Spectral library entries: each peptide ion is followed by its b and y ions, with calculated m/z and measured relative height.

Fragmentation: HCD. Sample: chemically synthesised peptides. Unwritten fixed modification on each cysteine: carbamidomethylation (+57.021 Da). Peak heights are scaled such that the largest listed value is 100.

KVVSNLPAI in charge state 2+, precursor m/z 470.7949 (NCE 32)
132.102  39 = y1 / 203.139  10 = y2 /
228.171  2 = b2 / 264.661  1 = b5^2+ /
300.192  75 = y3 / 321.203  3 = b6^2+ /
327.239  9 = b3 / 369.729  2 = b7^2+ /
413.276  4 = y4 / 528.314  28 = b5 /
641.398  100 = b6 / 713.419  1 = y7 /
738.451  2 = b7 / 809.488  25 = b8

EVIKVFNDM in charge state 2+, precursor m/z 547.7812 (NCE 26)
150.058  73 = y1 / 229.118  39 = b2 /
265.085  64 = y2 / 342.202  5 = b3 /
379.128  29 = y3 / 433.726  6 = y7^2+ /
470.297  4 = b4 / 473.256  6 = b8^2+ /
526.197  18 = y4 / 569.366  13 = b5 /
625.265  15 = y5 / 716.434  12 = b6 /
753.360  57 = y6 / 830.477  18 = b7 /
866.444  100 = y7 / 945.504  34 = b8 /
965.512  5 = y8

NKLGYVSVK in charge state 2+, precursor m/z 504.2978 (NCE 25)
147.113  8 = y1 / 243.145  32 = b2 /
246.181  2 = y2 / 333.213  6 = y3 /
356.229  27 = b3 / 413.251  2 = b4 /
432.282  4 = y4 / 447.276  16 = y8^2+ /
576.314  1 = b5 / 595.345  4 = y5 /
652.366  68 = y6 / 675.382  2 = b6 /
762.414  3 = b7 / 765.451  100 = y7 /
861.483  6 = b8 / 893.545  1 = y8

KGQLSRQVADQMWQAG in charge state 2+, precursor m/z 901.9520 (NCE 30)
275.135  25 = y3 / 314.182  6 = b3 /
461.214  20 = y4 / 484.785  8 = b9^2+ /
542.299  26 = b10^2+ / 606.328  86 = b11^2+ /
670.399  9 = b6 / 671.848  92 = b12^2+ /
720.313  7 = y6 / 764.888  68 = b13^2+ /
798.458  8 = b7 / 828.917  100 = b14^2+ /
864.436  51 = b15^2+ / 897.526  27 = b8 /
968.564  27 = b9 / 1083.591  71 = b10 /
1211.649  28 = b11 / 1342.690  38 = b12 /
1528.769  12 = b13

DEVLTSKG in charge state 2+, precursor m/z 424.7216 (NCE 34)
204.134  33 = y2 / 245.077  100 = b2 /
291.166  33 = y3 / 344.145  12 = b3 /
392.214  43 = y4 / 505.298  43 = y5 /
604.366  23 = y6

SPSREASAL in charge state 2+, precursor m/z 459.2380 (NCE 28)
132.102  65 = y1 / 185.092  8 = b2 /
203.139  28 = y2 / 279.138  1 = b5^2+ /
290.171  3 = y3 / 314.656  8 = b6^2+ /
358.172  13 = b7^2+ / 393.691  13 = b8^2+ /
415.722  20 = y8^2+ / 428.225  4 = b4 /
557.268  5 = b5 / 628.305  24 = b6 /
646.352  3 = y6 / 715.337  57 = b7 /
733.384  28 = y7 / 786.374  100 = b8 /
830.437  5 = y8

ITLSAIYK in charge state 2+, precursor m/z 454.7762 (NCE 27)
147.113  6 = y1 / 215.139  43 = b2 /
310.176  31 = y2 / 347.710  3 = y6^2+ /
398.234  1 = y7^2+ / 423.260  9 = y3 /
486.292  5 = b5 / 494.297  9 = y4 /
581.329  39 = y5 / 694.413  100 = y6 /
795.461  74 = y7

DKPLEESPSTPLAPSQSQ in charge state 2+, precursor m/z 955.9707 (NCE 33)
147.076  23 = y1 / 234.108  27 = y2 /
244.129  4 = b2 / 341.182  3 = b3 /
362.167  10 = y3 / 449.199  7 = y4 /
454.266  2 = b4 / 546.252  100 = y5 /
583.309  5 = b5 / 617.289  23 = y6 /
712.351  8 = b6 / 730.373  2 = y7 /
799.383  9 = b7 / 827.426  14 = y8 /
896.436  1 = b8 / 928.473  2 = y9 /
983.468  2 = b9 / 1084.516  9 = b10 /
1294.652  4 = b12 / 1365.690  8 = b13

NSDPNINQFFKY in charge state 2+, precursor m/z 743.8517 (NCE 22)
182.081  5 = y1 / 202.082  92 = b2 /
310.176  47 = y2 / 317.109  45 = b3 /
414.162  4 = b4 / 457.245  21 = y3 /
528.205  5 = b5 / 585.801  96 = y9^2+ /
604.313  19 = y4 / 641.289  30 = b6 /
643.314  37 = y10^2+ / 653.315  3 = b11^2+ /
686.830  8 = y11^2+ / 732.372  10 = y5 /
755.332  6 = b7 / 846.414  39 = y6 /
883.390  8 = b8 / 959.499  8 = y7 /
1030.459  10 = b9 / 1073.542  7 = y8 /
1170.594  100 = y9 / 1177.527  18 = b10 /
1285.621  25 = y10 / 1305.622  1 = b11 /
1372.653  2 = y11

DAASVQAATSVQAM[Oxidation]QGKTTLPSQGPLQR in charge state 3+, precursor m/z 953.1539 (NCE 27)
175.119  17 = y1 / 187.071  50 = b2 /
258.108  53 = b3 / 303.178  5 = y2 /
345.140  50 = b4 / 441.743  15 = y8^2+ /
444.209  17 = b5 / 513.314  5 = y4 /
570.336  16 = y5 / 572.267  10 = b6 /
643.305  17 = b7 / 714.342  12 = b8 /
815.389  6 = b9 / 864.957  14 = y16^2+ /
882.479  100 = y8 / 928.986  7 = y17^2+ /
978.520  18 = y18^2+ / 995.563  14 = y9 /
1022.036  15 = y19^2+ / 1072.560  40 = y20^2+ /
1096.611  13 = y10 / 1108.079  45 = y21^2+ /
1197.659  12 = y11 / 1207.626  38 = y23^2+ /
1382.775  7 = y13

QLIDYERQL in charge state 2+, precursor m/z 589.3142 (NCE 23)
132.102  4 = y1 / 242.150  39 = b2 /
260.160  4 = y2 / 354.687  1 = y5^2+ /
355.234  15 = b3 / 412.201  2 = y6^2+ /
416.262  17 = y3 / 459.738  4 = b7^2+ /
468.743  14 = y7^2+ / 470.261  3 = b4 /
523.767  9 = b8^2+ / 525.285  2 = y8^2+ /
545.304  32 = y4 / 633.324  2 = b5 /
708.367  43 = y5 / 762.367  1 = b6 /
823.394  100 = y6 / 918.468  4 = b7 /
936.479  79 = y7 / 1046.526  1 = b8 /
1049.563  5 = y8

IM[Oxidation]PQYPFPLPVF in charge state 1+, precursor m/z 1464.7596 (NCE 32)
261.127  29 = b2 / 265.155  5 = y2 /
358.180  5 = b3 / 362.207  100 = y3 /
475.292  7 = y4 / 486.238  24 = b4 /
572.344  38 = y5 / 649.301  15 = b5 /
719.413  10 = y6 / 816.465  31 = y7 /
893.423  3 = b7 / 979.529  14 = y8 /
990.475  1 = b8 / 1103.559  2 = b9 /
1204.640  4 = y10

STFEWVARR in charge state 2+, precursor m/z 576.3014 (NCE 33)
175.119  100 = y1 / 189.087  38 = b2 /
331.220  6 = y2 / 336.155  8 = b3 /
344.206  81 = y5^2+ / 402.257  18 = y3 /
408.727  13 = y6^2+ / 465.198  31 = b4 /
482.262  54 = y7^2+ / 501.326  19 = y4 /
532.785  26 = y8^2+ / 651.277  11 = b5 /
687.405  29 = y5 / 750.346  6 = b6 /
816.448  21 = y6 / 963.516  12 = y7 /
977.484  49 = b8